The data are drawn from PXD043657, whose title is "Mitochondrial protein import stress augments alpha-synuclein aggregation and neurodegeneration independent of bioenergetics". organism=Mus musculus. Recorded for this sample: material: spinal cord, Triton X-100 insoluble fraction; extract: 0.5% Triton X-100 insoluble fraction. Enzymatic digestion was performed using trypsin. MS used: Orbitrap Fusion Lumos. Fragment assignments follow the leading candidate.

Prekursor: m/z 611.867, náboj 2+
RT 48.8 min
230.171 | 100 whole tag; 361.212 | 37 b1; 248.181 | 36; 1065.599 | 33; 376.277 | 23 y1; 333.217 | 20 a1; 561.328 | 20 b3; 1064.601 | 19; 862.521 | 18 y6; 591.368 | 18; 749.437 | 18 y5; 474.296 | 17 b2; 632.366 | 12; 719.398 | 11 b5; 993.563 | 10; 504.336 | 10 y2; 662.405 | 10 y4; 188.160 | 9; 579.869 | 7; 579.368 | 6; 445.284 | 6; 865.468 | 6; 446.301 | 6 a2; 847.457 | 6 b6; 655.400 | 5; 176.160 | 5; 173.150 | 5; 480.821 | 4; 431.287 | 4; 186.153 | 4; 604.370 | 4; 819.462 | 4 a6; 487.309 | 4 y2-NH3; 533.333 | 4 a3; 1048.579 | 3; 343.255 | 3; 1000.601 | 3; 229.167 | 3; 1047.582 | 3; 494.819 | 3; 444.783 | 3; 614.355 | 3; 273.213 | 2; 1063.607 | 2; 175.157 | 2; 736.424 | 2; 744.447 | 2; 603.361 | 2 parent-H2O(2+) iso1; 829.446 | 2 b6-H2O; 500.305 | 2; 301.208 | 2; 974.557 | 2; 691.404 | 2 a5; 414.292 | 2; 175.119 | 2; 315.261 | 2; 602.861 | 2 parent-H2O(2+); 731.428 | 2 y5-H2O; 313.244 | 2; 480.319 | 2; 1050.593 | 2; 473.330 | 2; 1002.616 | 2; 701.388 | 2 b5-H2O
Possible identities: {"[TMT6plex]-MLSTGQK[TMT6plex]": "75%"}
Observed mass: 1221.719 Da